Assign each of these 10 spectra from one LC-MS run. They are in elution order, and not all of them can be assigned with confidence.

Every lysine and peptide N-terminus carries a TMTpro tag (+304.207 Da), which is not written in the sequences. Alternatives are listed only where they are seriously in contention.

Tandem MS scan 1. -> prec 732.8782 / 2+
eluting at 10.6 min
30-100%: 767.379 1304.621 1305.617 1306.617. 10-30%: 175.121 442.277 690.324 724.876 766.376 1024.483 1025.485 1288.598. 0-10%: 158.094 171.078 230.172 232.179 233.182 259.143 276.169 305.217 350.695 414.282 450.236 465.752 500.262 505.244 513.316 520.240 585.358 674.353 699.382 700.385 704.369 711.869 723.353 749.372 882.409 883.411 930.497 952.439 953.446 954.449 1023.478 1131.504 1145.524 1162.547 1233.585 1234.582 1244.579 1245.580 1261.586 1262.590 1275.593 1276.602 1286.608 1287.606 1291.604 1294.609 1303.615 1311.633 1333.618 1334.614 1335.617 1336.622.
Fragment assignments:
175.121 y1+
276.169 y2+
450.236 y4+
766.376 y7+
952.439 y9+
1023.478 y10+
442.277 b1+
513.316 b2+
699.382 b4+
158.094 y1-NH3+
259.143 y2-NH3+
520.240 y5-NH3+
414.282 a1+
305.217 intact tag
Best match: HAADTQSSSTR
Probability: 0.90
Elemental formula: C52[13C]7H98N18[15N]2O23 | Share of listed intensity explained: 15% | Measured neutral mass: 1463.742 Da

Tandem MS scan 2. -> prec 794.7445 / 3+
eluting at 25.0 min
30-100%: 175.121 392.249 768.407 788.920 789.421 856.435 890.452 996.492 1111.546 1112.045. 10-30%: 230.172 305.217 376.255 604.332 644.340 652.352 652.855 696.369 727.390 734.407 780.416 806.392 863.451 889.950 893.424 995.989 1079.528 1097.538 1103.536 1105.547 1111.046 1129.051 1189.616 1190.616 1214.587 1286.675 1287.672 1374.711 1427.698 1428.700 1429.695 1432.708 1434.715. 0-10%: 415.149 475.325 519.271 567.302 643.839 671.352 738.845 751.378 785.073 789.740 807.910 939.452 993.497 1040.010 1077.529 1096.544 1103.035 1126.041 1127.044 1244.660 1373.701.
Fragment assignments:
175.121 y1+
671.352 y6+
768.407 y7+
652.352 y12++
788.920 y15++
889.950 y17++
995.989 y19++
392.249 b1+
604.332 b3+
806.392 b5+
893.424 b6+
1079.528 b8+
807.910 b13++
856.435 b14++
751.378 y7-NH3+
1189.616 y11-NH3+
1286.675 y12-NH3+
643.839 y12-NH3++
1373.701 y13-NH3+
415.149 int PDSD
305.217 intact tag
652.855 y12++ M+1
1190.616 y11-NH3+ M+1
1287.672 y12-NH3+ M+1
Best match: SPDSDSVSPGPQRPPPSSQR
Probability: 0.90
Elemental formula: C93[13C]7H161N29[15N]2O36 | Share of listed intensity explained: 39% | Measured neutral mass: 2381.212 Da

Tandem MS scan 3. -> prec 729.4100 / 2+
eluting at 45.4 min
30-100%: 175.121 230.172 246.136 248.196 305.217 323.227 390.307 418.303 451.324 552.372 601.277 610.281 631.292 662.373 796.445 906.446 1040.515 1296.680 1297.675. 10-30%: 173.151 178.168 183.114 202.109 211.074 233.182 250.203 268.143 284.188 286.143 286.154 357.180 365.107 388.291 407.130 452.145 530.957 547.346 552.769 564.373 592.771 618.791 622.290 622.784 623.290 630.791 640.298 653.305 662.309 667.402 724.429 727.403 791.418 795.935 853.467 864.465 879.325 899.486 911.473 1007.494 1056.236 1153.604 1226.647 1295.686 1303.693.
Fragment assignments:
451.324 y1+
667.402 y3+
796.445 y4+
911.473 y5+
1040.515 y6+
418.303 b1+
547.346 b2+
662.373 b3+
791.418 b4+
1007.494 b6+
390.307 a1+
305.217 intact tag
Best match: LEDEESK
Probability: 0.50
Other candidates: ELDEESK, probability 0.25
The order of two neighbouring residues is in doubt.
Measured neutral mass: 1456.805 Da

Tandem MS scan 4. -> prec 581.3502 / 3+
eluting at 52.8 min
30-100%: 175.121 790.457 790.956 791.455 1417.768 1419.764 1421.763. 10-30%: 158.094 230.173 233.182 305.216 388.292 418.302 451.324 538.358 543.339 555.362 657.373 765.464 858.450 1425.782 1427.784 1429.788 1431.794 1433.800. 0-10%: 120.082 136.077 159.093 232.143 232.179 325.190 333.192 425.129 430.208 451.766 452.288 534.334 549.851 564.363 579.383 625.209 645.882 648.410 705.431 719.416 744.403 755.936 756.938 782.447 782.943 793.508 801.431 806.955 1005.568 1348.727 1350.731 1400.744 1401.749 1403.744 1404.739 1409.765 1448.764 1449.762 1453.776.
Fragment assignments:
175.121 y1+
232.143 y2+
333.192 y3+
657.373 y6+
744.403 y7+
801.431 y8+
858.450 y9+
645.882 y10++
452.288 b1+
543.339 b5++
648.410 b7++
705.431 b8++
158.094 y1-NH3+
430.208 y4-NH3+
534.334 b5-H2O++
120.082 F immonium
305.216 intact tag
Best match: FKGGSPLNTGR
Probability: 0.99
Elemental formula: C65[13C]14H130N18[15N]4O21 | Share of listed intensity explained: 21% | Measured neutral mass: 1741.029 Da

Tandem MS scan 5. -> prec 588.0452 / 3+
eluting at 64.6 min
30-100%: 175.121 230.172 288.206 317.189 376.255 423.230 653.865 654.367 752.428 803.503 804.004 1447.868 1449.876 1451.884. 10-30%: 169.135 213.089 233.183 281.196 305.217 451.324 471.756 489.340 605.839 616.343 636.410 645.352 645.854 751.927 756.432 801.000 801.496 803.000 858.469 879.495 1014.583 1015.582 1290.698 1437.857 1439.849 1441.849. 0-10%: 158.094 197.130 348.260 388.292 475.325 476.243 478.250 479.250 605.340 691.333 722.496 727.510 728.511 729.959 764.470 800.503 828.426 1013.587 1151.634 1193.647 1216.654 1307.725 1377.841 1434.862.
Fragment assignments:
451.324 y1+
376.255 b1+
489.340 b2+
636.410 b3+
764.470 b4+
879.495 b5+
348.260 a1+
305.217 intact tag
Best match: AIFQDKK
Probability: 0.90
Elemental formula: C63[13C]21H139N13[15N]6O20 | Share of listed intensity explained: 12% | Measured neutral mass: 1761.114 Da

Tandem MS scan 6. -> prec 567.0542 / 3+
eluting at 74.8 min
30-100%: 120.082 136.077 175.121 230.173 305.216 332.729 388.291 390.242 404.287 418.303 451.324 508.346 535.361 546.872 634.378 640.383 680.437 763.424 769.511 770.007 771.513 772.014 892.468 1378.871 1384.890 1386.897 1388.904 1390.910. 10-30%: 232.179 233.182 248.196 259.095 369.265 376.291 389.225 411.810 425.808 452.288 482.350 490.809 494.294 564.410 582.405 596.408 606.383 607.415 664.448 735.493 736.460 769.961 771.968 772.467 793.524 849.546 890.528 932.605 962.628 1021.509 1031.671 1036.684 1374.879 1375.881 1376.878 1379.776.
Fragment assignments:
451.324 y1+
508.346 y2+
607.415 y3+
736.460 y4+
849.546 y5+
962.628 y6+
369.265 b1++
425.808 b2++
482.350 b3++
546.872 b4++
596.408 b5++
305.216 intact tag
Best match: KILEVGK
Probability: 0.99
Elemental formula: C60[13C]21H142N12[15N]6O19 | Share of listed intensity explained: 22% | Measured neutral mass: 1698.141 Da

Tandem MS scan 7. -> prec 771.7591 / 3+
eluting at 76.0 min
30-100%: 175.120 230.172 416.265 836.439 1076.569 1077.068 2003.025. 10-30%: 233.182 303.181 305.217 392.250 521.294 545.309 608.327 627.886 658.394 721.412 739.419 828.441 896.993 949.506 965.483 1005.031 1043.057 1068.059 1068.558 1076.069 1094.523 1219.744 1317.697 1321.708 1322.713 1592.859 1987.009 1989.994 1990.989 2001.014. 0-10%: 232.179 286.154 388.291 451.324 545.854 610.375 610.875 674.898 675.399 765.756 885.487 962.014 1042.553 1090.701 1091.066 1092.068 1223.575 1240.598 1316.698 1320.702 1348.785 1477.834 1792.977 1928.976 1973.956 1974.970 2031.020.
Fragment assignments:
175.120 y1+
303.181 y2+
416.265 y3+
545.309 y4+
658.394 y5+
1090.701 y6+
545.854 y6++
1219.744 y7+
610.375 y7++
1348.785 y8+
674.898 y8++
1477.834 y9+
739.419 y9++
1592.859 y10+
1792.977 y12+
896.993 y12++
392.250 b1+
521.294 b2+
608.327 b3+
721.412 b4+
836.439 b5+
965.483 b6+
1094.523 b7+
1223.575 b8+
828.441 b9++
949.506 b11++
286.154 y2-NH3+
765.756 prec-H2O+++
305.217 intact tag
610.875 y7++ M+1
675.399 y8++ M+1
Best match: SESLDEEEKLELQR
Probability: 0.99
Elemental formula: C86[13C]14H167N21[15N]4O36 | Share of listed intensity explained: 48% | Measured neutral mass: 2312.255 Da

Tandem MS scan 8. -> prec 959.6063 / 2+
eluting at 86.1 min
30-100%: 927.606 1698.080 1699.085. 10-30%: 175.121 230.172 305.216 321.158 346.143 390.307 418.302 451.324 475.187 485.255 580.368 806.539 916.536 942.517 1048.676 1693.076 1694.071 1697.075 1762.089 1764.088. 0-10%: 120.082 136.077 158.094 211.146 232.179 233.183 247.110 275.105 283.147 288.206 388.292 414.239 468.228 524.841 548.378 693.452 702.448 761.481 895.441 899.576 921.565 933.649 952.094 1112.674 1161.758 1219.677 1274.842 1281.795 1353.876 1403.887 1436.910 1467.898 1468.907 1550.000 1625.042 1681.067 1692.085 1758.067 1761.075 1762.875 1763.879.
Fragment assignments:
451.324 y1+
580.368 y2+
693.452 y3+
806.539 y4+
921.565 y5+
1353.876 y6+
418.302 b1+
1112.674 b4+
1467.898 b7+
1436.910 y7-CH4SO+
933.649 b3-CH4SO+
1048.676 b4-CH4SO+
1161.758 b5-CH4SO+
1274.842 b6-CH4SO+
1403.887 b7-CH4SO+
390.307 a1+
927.606 prec-CH4SO++
305.216 intact tag
1468.907 b7+ M+1
Best match: IM(ox)KDILEK
Probability: 0.90
Elemental formula: C68[13C]21H155N13[15N]6O23S | Share of listed intensity explained: 37% | Measured neutral mass: 1917.198 Da

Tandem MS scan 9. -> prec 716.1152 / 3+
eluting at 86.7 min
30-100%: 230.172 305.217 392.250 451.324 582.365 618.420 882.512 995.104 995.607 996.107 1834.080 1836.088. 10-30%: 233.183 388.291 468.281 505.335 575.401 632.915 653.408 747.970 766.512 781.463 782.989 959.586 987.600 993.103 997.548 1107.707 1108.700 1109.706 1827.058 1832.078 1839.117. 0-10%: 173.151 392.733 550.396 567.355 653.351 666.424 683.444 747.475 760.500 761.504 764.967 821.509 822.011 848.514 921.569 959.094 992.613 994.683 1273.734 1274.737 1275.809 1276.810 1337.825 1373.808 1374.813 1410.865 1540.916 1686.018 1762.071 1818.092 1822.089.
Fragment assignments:
451.324 y1+
582.365 y2+
653.408 y3+
781.463 y4+
882.512 y5+
997.548 y6+
764.967 y8++
821.509 y9++
392.250 b1+
505.335 b2+
618.420 b3+
575.401 b5++
632.915 b6++
683.444 b7++
747.475 b8++
782.989 b9++
848.514 b10++
760.500 int LVKD
305.217 intact tag
822.011 y9++ M+1
Best match: SILVKDTQAMK
Probability: 0.99
Elemental formula: C77[13C]21H171N17[15N]6O26S | Share of listed intensity explained: 37% | Measured neutral mass: 2145.324 Da

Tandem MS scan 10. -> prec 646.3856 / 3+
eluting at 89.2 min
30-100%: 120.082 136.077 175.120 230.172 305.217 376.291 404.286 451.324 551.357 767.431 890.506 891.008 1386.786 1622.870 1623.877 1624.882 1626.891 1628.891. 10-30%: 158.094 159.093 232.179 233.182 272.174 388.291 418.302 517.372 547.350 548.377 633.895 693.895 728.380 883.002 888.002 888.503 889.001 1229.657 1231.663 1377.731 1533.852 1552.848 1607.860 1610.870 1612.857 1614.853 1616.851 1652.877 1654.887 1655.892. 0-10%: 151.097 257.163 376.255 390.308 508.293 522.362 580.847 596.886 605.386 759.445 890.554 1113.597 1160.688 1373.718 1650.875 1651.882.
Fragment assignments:
175.120 y1+
508.293 y4+
728.380 y6+
1160.688 y7+
580.847 y7++
1386.786 y9+
693.895 y9++
1533.852 y10+
767.431 y10++
404.286 b1+
551.357 b2+
605.386 b5++
633.895 b6++
158.094 y1-NH3+
257.163 y2-NH3+
759.445 b4-H2O+
376.291 a1+
120.082 F immonium
136.077 Y immonium
305.217 intact tag
Best match: VFPEKGYSFVR
Probability: 0.99
Elemental formula: C80[13C]14H143N17[15N]4O22 | Share of listed intensity explained: 39% | Measured neutral mass: 1936.135 Da

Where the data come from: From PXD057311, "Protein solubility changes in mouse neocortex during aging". The sample was obtained from Mus musculus. Neocortex tissue fractions run on short gels, in-gel trypsin digestion, TMT 18-plex labelling, pooling, basic pH reverse phase fractionation, nano C18 LC-MS/MS (90 min gradient) in data-dependent HCD mode on an Orbitrap. The sample: run type: fraction series; material: neocortex; fraction: basic pH fraction 30. The proteins were cleaved with trypsin. The measurements used Orbitrap Exploris 480 as the mass spectrometer and HCD for fragmentation.